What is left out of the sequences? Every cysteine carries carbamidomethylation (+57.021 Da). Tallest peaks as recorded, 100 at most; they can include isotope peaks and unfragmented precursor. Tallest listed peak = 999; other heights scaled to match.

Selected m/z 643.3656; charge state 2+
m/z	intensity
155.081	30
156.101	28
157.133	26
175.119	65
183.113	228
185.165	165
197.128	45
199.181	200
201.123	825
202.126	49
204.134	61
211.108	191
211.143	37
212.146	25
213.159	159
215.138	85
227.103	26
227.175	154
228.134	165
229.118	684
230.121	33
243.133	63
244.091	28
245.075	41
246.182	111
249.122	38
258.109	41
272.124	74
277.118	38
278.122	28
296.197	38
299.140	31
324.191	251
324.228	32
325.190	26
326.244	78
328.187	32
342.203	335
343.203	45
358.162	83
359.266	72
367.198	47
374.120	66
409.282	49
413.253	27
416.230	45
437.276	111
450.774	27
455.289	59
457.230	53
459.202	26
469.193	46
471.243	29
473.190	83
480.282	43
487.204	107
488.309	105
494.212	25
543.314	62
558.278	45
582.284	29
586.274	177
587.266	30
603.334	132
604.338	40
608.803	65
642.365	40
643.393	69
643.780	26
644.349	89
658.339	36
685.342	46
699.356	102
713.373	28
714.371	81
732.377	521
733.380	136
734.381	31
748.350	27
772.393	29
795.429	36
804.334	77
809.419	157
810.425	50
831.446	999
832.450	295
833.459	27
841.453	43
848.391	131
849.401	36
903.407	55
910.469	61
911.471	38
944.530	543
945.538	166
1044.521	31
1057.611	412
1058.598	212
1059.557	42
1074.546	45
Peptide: EVLLVEDEIVK (prob. 0.99)
Mods: none; Chemical formula: C58H100N12O20; Precursor error: -0.8 ppm; Matched intensity: 69%; Backbone bonds with an ion: 8 of 10; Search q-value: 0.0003; Protein's organism: Aquifex aeolicus; Order not fixed by the main ion series: E1-V2, V10-K11
Annotated peaks:
185.165: VL-CO internal
199.181: LL-CO internal
201.123: a2
202.126: a2 M+1
211.108: b2-H2O
213.159: VL internal
215.138: EI-CO internal
227.175: LL internal
229.118: b2
230.121: b2 M+1
243.133: EI internal
245.075: ED internal
246.182: y2
324.191: b3-H2O
326.244: VLL internal
342.203: b3
343.203: b3 M+1
358.162: DEI internal
359.266: y3
374.120: EDE internal
416.230: y7^2
437.276: b4-H2O
455.289: b4
457.230: LVED internal
473.190: VEDE internal
487.204: EDEI internal
488.309: y4
603.334: y5
604.338: y5 M+1
714.371: y6-H2O
732.377: y6
733.380: y6 M+1
734.381: y6 M+2
831.446: y7
832.450: y7 M+1
833.459: y7 M+2
944.530: y8
945.538: y8 M+1
1057.611: y9

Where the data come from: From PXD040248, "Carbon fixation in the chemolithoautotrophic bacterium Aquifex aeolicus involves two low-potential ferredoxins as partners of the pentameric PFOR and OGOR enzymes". Organism of origin: Aquifex aeolicus. The sample: strain: VF5; material: cells; medium: SME mineral medium with thiosulfate under H2/CO2; time: late exponential phase; extract: total protein extract (5% SDS), S-Trap digestion. Cleavage enzyme: trypsin. The peptide ions were fragmented by HCD; the mass spectrometer was Q Exactive.